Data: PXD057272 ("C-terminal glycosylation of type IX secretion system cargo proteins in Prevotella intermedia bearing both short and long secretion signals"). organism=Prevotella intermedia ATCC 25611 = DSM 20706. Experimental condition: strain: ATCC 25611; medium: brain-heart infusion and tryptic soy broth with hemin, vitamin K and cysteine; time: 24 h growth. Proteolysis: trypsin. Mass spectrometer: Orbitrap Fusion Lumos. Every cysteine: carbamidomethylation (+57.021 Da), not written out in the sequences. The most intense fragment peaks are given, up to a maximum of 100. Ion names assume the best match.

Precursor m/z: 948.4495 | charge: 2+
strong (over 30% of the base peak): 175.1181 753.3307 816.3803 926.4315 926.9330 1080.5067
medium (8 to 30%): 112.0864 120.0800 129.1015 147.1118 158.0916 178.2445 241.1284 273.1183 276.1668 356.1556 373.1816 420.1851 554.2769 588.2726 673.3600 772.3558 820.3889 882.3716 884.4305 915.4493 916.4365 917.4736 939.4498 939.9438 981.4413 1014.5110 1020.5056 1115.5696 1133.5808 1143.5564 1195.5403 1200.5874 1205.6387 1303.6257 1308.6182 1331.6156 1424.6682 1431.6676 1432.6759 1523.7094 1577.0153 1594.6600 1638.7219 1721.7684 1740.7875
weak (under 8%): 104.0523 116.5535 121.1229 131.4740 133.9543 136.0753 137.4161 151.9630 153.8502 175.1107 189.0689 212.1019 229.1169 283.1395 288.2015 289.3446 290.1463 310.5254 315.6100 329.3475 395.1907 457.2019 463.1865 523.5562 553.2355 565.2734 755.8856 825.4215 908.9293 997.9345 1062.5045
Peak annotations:
175.1181: y_1 +R
290.1463: y_2 +D
565.2734: y_4 +QF
753.3307: y_6 +GM
882.3716: y_7 +E
981.4413: y_8 +V
1080.5067: y_9 +V
1195.5403: y_10 +D
1308.6182: y_11 +I
1523.7094: y_13 +TN
1638.7219: y_14 +D
373.1816: b_3 +TRD
588.2726: b_5 +TN
816.3803: b_7 +ID
915.4493: b_8 +V
1014.5110: b_9 +V
1143.5564: b_10 +E
1200.5874: b_11 +G
1331.6156: b_12 +M
1721.7684: b_15 +QFD
158.0916: y_1-NH3
273.1183: y_2-NH3
420.1851: y_3-NH3
1062.5045: y_9-H2O
241.1284: b_2-NH3
356.1556: b_3-NH3
457.2019: b_4-NH3
1115.5696: a_10
1303.6257: a_12
939.4498: prec-H2O++
189.0689: int(GM)
229.1169: int(ID)
104.0523: imm. M
112.0864: imm. R-NH3
120.0800: imm. F
Putative IDs:
- TRDTNIDVVEGMQFDR - confident
Chemical formula: C78H126N24O29S
Monoisotopic mass: 1894.8843 Da
Precursor error: +0.1 ppm
Explained intensity: 59%
Backbone bonds with an ion: 12 of 15
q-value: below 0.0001